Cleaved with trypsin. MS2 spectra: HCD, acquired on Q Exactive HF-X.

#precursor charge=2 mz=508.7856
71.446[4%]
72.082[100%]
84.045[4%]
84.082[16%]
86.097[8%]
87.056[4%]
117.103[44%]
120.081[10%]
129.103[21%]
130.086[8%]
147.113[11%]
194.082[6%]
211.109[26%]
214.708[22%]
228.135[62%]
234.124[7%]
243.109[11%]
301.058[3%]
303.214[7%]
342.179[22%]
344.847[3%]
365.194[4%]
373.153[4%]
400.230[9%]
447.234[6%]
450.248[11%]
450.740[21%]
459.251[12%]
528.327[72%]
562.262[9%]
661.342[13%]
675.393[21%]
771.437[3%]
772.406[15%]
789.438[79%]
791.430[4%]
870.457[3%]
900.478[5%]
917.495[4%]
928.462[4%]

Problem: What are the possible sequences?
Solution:
#1 VQNFPQRK, 0.99

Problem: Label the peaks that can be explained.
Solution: y1 147.113, y2 303.214, y4 528.327, y5 675.393, y6 789.438, y7 917.495, y7++ 459.251, b2 228.135, b3 342.179, b7 870.457, y1-H2O 129.103, y1-NH3 130.086, y6-NH3 772.406, y7-NH3 900.478, y7-NH3++ 450.740, b2-NH3 211.109, int QN 243.109, Imm-V 72.082, Imm-Q-NH3 84.045, Imm-K-NH3 84.082, Imm-N 87.056, Imm-F 120.081

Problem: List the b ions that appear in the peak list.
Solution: b2, b3 and b7.

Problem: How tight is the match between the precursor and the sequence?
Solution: The m/z should be 508.7854 in theory, so the error is +0.3 ppm.

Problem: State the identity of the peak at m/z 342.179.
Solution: Peak m/z 342.179 -> b3: the first 3 residues (VQN), charge 1+.